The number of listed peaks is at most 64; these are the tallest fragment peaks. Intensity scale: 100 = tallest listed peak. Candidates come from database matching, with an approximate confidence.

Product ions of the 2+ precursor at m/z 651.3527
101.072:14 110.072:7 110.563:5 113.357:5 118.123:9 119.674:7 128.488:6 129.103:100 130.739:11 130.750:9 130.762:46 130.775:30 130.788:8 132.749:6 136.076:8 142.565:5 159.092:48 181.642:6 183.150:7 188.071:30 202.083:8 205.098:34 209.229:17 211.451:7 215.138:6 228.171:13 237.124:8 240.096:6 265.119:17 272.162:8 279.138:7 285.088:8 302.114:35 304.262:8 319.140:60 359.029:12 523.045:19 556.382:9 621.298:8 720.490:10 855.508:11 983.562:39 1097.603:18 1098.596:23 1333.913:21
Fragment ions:
imm. Q: 101.072
imm. W: 159.092
y1+: 205.098
b2+: 228.171
y2-NH3+: 302.114
y2+: 319.140
b5+: 556.382
b8+: 855.508
b9+: 983.562
b10+: 1097.603
Assignment: KVKLSNNAQNW
Conf.: almost certain, 99%
Next best: -
Calculated monoisotopic mass: 1300.6888 Da
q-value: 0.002
Protein match: Bifunctional 3'-phosphoadenosine 5'-phosphosulfate synthase 1 (PAPSS1, O43252)
Residues: 10-20
Taxon: Homo sapiens
Observed mass: 1300.691 Da

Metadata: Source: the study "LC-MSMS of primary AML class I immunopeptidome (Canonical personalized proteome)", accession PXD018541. Taxon: Homo sapiens. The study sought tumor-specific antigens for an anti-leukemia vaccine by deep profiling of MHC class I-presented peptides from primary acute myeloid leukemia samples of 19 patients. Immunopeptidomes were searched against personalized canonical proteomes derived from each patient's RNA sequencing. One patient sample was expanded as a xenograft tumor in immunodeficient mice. The sample: material: leukemic blasts; clinical group: acute myeloid leukemia; extract: MHC class I peptides. Protease: none. Instrument used: Q Exactive HF.